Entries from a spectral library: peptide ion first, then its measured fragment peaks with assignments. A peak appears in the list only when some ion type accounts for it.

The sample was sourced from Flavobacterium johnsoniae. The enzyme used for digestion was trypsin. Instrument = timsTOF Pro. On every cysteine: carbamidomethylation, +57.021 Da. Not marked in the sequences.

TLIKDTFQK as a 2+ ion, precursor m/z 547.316
523.285 [0.117] [y4]
571.345 [0.046] [b5]
620.308 [0.032] [y5-H2O]
621.298 [0.065] [y5-NH3]
638.318 [0.203] [y5]
672.385 [0.064] [b6]
748.398 [0.022] [y6-H2O]
749.368 [0.050] [y6-NH3]
766.405 [0.342] [y6]
791.460 [0.024] [a7]
819.462 [0.034] [b7]
861.472 [0.021] [y7-H2O]
862.468 [0.046] [y7-NH3]
879.493 [0.534] [y7]
1093.623 [1.000] [prec]
Reliability: secure

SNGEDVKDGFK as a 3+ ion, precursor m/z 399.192
288.665 [0.273] [y5-H2O^2]
294.182 [0.179] [y2]
351.200 [0.424] [y3]
458.226 [0.202] [DVKD internal]
466.233 [0.718] [y4]
485.161 [0.209] [b5-H2O]
594.319 [0.190] [y5]
693.392 [0.696] [y6]
808.413 [1.000] [y7]
Reliability: secure

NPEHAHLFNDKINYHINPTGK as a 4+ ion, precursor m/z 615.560
400.190 [0.049] [b7^2]
467.243 [0.101] [y12^3]
516.277 [0.140] [y5]
522.243 [0.080] [b9-NH3^2]
554.280 [0.056] [y14^3]
611.310 [0.089] [prec-NH3^4]
629.363 [0.204] [y6]
642.847 [0.055] [y11^2]
685.341 [0.041] [PEHAHL internal]
686.295 [0.216] [b6]
707.031 [0.078] [y18^3]
707.370 [0.117] [y18^3 M+1]
750.052 [0.056] [y19^3]
766.415 [0.107] [y7]
782.404 [0.112] [y20^3]
799.389 [0.042] [b7]
830.912 [0.051] [y14^2]
847.413 [0.038] [b14^2]
887.474 [0.046] [y15^2]
1026.502 [0.053] [y9-NH3]
1043.523 [0.075] [y9]
1399.728 [0.148] [y12]
1513.779 [0.120] [y13]
1773.909 [0.153] [y15]
2345.166 [0.681] [y20]
2459.211 [1.000] [prec]
Reliability: secure